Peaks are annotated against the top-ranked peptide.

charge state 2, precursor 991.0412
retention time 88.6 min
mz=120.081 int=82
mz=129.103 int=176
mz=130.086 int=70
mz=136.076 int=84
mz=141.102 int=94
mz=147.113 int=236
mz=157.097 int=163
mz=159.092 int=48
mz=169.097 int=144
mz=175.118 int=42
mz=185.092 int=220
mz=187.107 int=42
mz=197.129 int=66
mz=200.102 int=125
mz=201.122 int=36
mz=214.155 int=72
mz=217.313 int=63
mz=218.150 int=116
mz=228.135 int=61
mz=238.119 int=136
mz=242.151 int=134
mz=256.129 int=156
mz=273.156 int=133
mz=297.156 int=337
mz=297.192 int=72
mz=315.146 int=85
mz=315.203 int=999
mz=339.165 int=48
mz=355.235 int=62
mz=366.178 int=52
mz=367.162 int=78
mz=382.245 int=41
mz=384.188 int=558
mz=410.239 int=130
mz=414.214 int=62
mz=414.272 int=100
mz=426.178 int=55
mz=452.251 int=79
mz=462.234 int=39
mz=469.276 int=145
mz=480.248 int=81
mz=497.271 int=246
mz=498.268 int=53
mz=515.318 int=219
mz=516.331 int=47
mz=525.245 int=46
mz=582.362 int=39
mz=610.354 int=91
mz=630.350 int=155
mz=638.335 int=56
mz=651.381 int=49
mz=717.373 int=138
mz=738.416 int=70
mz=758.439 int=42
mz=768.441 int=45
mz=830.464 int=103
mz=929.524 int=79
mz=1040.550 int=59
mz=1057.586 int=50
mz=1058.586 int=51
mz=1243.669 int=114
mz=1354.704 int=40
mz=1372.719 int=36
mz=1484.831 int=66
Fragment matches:
315.203 → y3
384.188 → b4
297.156 → int. PAQ
497.271 → b5
147.113 → y1
185.092 → b2
515.318 → y5
129.103 → y1-H2O
157.097 → a2
256.129 → b3
630.350 → y6
469.276 → a5
169.097 → int. PA
717.373 → y7
238.119 → b3-H2O
242.151 → int. QI
410.239 → int. PAQI
200.102 → int. AQ
218.150 → y2
1243.669 → y11
830.464 → y8
414.272 → y4
141.102 → int. PA-CO
610.354 → b6
315.146 → int. QW
480.248 → b5-NH3
929.524 → y9
367.162 → b4-NH3
297.192 → y3-H2O
214.155 → int. QI-CO
130.086 → y1-NH3
738.416 → b7
1484.831 → y13
197.129 → int. VP
355.235 → int. QIL
414.214 → int. WQV
228.135 → a3
1040.550 → y10-NH3
366.178 → b4-H2O
1058.586 → y10 iso1
1057.586 → y10
651.381 → int. PAQILQ
159.092 → immonium W
1354.704 → y12-NH3
582.362 → a6
201.122 → y2-NH3
Rank 1: SPAQILQWQVLSN[Deamidated]TVPAK
Probability: 99%
Modified residues: deamidation on N13 | Formula: C90H145N23O27 | Theoretical neutral mass: 1980.0680 Da | Precursor mass error: -0.1 ppm | Bond coverage: 16 of 17 | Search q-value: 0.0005 | Precursor neutral mass: 1980.068 Da | Order taken from the database: S1-P2

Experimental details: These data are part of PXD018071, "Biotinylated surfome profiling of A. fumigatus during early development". Sample: Aspergillus fumigatus CEA10. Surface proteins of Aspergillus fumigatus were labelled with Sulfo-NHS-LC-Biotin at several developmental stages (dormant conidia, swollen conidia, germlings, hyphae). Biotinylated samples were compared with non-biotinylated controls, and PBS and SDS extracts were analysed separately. Sample conditions: strain: CEA10; extract: SDS buffer extract. Proteolysis: trypsin. The mass spectrometer was Q Exactive HF.